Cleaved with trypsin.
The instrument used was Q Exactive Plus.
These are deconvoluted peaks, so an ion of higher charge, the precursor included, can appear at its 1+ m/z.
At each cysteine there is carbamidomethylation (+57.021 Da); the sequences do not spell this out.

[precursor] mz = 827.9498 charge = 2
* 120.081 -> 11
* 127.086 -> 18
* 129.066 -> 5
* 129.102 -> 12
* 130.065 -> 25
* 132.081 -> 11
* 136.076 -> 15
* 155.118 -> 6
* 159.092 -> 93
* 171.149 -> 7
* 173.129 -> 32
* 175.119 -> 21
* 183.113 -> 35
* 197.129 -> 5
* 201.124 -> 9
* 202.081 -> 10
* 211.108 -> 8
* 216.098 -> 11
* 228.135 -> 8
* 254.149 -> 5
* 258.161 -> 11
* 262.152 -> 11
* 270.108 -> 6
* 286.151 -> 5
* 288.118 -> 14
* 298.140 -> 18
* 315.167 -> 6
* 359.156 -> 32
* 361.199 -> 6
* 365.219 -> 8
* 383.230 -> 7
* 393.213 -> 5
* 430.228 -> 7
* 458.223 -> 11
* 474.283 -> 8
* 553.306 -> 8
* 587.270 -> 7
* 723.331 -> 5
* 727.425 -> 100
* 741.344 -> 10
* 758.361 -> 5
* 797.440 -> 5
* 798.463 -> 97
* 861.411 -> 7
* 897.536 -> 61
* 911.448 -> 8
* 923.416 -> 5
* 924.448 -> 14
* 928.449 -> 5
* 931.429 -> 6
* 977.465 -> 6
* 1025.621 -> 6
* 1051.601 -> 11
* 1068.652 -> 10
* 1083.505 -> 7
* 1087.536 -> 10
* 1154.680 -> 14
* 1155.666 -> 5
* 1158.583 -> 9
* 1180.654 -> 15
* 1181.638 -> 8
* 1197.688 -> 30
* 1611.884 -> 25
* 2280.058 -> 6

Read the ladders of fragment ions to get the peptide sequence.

Precursor record: m/z 827.9498 | charge 2+ | neutral mass 1653.885 Da.

Reading the y ions from the C-terminus, with water plus a proton (19.018) as the start:
y1 175.119: +156.101 = R
y2 361.199: +186.080 = W
y3 474.283: +113.084 = L/I
y ion 727.425: +253.142 = perhaps P + R (order unknown)
y ion 798.463: +71.038 = A
y ion 897.536: +99.073 = V
y ion 1068.652: +171.116 = K(+43.01)
y ion 1197.688: +129.036 = E
Gap between the last y ion and the whole peptide (MH+): 457.20 = unidentified residues

For the b series, read from the N-terminus and start from a proton (1.007):
b ion 288.118: +287.111 = perhaps T + W (order unknown)
b ion 359.156: +71.038 = A
b ion 458.223: +99.067 = V
b ion 587.270: +129.047 = E
b ion 758.361: +171.091 = K(+43.01)

So far the sequence reads [287.111 Da]AVEK(carb)VA[253.142 Da]LWR, with masses in place of the unread parts. Each L may be isoleucine.

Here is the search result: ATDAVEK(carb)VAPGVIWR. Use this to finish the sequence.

287.111 = ATD (calculated 287.112)
253.142 = PGV (calculated 253.143)
The whole peptide comes to 1653.884 Da, against 1653.885 measured.

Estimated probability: 90%
Annotated peaks:
- 159.092: immonium W
- 175.119: y1+
- 254.149: internal PGV
- 270.108: b3-H2O+
- 288.118: b3+
- 359.156: b4+
- 361.199: y2+
- 430.228: a5+
- 458.223: b5+
- 474.283: y3+
- 587.270: b6+
- 727.425: y6+
- 741.344: b7-NH3+
- 758.361: b7+
- 798.463: y7+
- 897.536: y8+
- 911.448: b9-NH3+
- 1051.601: y9-NH3+
- 1068.652: y9+
- 1180.654: y10-NH3+
- 1181.638: b12+
- 1197.688: y10+